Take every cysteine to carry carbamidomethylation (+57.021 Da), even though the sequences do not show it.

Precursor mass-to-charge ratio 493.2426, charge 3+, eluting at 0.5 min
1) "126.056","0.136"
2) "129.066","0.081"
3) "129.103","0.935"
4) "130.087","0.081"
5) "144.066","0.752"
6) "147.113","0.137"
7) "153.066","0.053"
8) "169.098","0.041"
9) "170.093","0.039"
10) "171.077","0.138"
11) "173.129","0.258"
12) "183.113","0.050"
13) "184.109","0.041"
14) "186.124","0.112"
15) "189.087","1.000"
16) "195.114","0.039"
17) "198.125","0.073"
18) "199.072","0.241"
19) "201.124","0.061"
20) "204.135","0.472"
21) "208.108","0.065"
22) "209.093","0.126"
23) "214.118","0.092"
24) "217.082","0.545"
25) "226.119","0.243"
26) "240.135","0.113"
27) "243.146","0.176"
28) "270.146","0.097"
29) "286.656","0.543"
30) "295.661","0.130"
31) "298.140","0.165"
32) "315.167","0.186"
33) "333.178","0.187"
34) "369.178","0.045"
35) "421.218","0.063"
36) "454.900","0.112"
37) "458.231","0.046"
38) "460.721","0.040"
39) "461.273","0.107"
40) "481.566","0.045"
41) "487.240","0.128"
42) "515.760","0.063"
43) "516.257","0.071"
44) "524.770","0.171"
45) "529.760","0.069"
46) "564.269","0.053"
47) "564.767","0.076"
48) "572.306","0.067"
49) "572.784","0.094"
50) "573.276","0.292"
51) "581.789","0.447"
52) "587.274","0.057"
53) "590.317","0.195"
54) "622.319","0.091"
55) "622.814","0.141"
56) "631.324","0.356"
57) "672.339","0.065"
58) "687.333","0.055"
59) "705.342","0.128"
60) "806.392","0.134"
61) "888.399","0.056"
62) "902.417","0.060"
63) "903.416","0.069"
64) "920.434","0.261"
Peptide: DTVNKNTDEKEGK, 99%
Modifications: none | Chemical formula: C59H100N18O26 | Theoretical neutral mass: 1476.7056 Da | Matched intensity: 79% | From protein: Complement component C9 (c9, A0A1S3LT49) | Protein's organism: Salmo salar | Residues the ladder does not order: none
Peak assignments:
1) "126.056","0.136" "none"
2) "129.066","0.081" "none"
3) "129.103","0.935" "y1-H2O"
4) "130.087","0.081" "y1-NH3"
5) "144.066","0.752" "none"
6) "147.113","0.137" "y1"
7) "153.066","0.053" "none"
8) "169.098","0.041" "none"
9) "170.093","0.039" "none"
10) "171.077","0.138" "none"
11) "173.129","0.258" "internal-TV-CO"
12) "183.113","0.050" "internal-TV-H2O"
13) "184.109","0.041" "none"
14) "186.124","0.112" "y2-H2O"
15) "189.087","1.000" "a2"
16) "195.114","0.039" "none"
17) "198.125","0.073" "none"
18) "199.072","0.241" "b2-H2O"
19) "201.124","0.061" "internal-TV"
20) "204.135","0.472" "y2"
21) "208.108","0.065" "none"
22) "209.093","0.126" "none"
23) "214.118","0.092" "internal-VN"
24) "217.082","0.545" "b2"
25) "226.119","0.243" "none"
26) "240.135","0.113" "none"
27) "243.146","0.176" "internal-NK"
28) "270.146","0.097" "none"
29) "286.656","0.543" "y5-H2O 2+"
30) "295.661","0.130" "y5 2+"
31) "298.140","0.165" "b3-H2O"
32) "315.167","0.186" "y3-H2O"
33) "333.178","0.187" "y3"
34) "369.178","0.045" "none"
35) "421.218","0.063" "y11 3+"
36) "454.900","0.112" "y12 3+"
37) "458.231","0.046" "none"
38) "460.721","0.040" "y8 2+"
39) "461.273","0.107" "y4"
40) "481.566","0.045" "none"
41) "487.240","0.128" "precursor-H2O 3+"
42) "515.760","0.063" "y9-H2O 2+"
43) "516.257","0.071" "y9-NH3 2+"
44) "524.770","0.171" "y9 2+"
45) "529.760","0.069" "none"
46) "564.269","0.053" "b10-H2O 2+"
47) "564.767","0.076" "b10-NH3 2+"
48) "572.306","0.067" "y5-H2O"
49) "572.784","0.094" "y10-H2O 2+"
50) "573.276","0.292" "b10 2+"
51) "581.789","0.447" "y10 2+"
52) "587.274","0.057" "none"
53) "590.317","0.195" "y5"
54) "622.319","0.091" "y11-H2O 2+"
55) "622.814","0.141" "y11-NH3 2+"
56) "631.324","0.356" "y11 2+"
57) "672.339","0.065" "b6"
58) "687.333","0.055" "y6-H2O"
59) "705.342","0.128" "y6"
60) "806.392","0.134" "y7"
61) "888.399","0.056" "none"
62) "902.417","0.060" "y8-H2O"
63) "903.416","0.069" "y8-H2O isotope"
64) "920.434","0.261" "y8"

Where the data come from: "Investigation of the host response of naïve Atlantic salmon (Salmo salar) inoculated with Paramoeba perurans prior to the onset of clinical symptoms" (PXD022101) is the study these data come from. The sample material stems from Salmo salar. Conditions of this sample: material: blood serum. Cleavage enzyme: trypsin. Fragmentation by HCD; spectra measured on Q Exactive.